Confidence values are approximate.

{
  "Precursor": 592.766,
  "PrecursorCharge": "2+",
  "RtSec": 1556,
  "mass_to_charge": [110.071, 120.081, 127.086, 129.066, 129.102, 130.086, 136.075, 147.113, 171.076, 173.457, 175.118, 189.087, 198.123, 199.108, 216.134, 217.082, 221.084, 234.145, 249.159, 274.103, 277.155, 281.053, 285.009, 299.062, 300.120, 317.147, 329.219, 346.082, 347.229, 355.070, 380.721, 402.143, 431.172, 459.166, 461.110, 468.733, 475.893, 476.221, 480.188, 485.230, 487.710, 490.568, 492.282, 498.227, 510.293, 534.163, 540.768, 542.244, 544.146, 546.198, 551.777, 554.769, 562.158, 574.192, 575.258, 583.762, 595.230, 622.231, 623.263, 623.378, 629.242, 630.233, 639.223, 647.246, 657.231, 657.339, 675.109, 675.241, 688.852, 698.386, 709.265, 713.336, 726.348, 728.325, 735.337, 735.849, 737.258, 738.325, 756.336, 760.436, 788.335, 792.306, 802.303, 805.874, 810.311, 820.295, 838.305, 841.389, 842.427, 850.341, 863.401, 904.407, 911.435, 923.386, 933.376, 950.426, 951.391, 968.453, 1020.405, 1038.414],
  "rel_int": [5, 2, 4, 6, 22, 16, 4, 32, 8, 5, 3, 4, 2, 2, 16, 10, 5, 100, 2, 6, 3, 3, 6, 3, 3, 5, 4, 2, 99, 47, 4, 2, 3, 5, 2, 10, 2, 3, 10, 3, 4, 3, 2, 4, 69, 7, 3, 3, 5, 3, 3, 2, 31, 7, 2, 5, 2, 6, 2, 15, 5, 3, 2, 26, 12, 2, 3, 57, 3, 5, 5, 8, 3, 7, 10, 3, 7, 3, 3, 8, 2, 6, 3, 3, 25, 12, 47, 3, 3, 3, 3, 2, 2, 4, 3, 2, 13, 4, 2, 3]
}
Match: TDGC(+47.98)HIYLSK
How sure: high
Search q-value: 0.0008
Precursor neutral mass: 1183.517 Da
Fragment assignments:
110.071: immonium H
129.102: y1-H2O
130.086: y1-NH3
136.075: immonium Y
147.113: y1
189.087: a2
216.134: y2-H2O
217.082: b2
234.145: y2
249.159: internal-IY-CO
274.103: b3
277.155: internal-IY
329.219: y3-H2O
346.082: internal-GC(+47.98)H
347.229: y3
380.721: y6++
402.143: internal-C(+47.98)HI
459.166: internal-GC(+47.98)HI
461.110: internal-DGC(+47.98)H
476.221: y8-NH3++
492.282: y4-H2O
510.293: y4
534.163: a5
542.244: y9++
544.146: b5-H2O
562.158: b5
583.762: parent-H2O++
623.378: y5
647.246: a6
657.231: b6-H2O
675.241: b6
760.436: y6
810.311: a7
820.295: b7-H2O
838.305: b7
911.435: y7
933.376: b8-H2O
951.391: b8
968.453: y8
1020.405: b9-H2O
1038.414: b9

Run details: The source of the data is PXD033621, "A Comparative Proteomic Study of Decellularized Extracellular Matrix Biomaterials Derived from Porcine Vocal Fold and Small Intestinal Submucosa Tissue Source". The origin of the sample is Sus scrofa. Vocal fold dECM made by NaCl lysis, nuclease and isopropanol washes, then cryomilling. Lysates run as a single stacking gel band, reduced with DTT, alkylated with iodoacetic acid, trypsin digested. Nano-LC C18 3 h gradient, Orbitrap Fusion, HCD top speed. Sample conditions: material: small intestinal submucosa; treatment: decellularized (commercial). Digestion of the proteins employed trypsin. Source instrument: Orbitrap Fusion.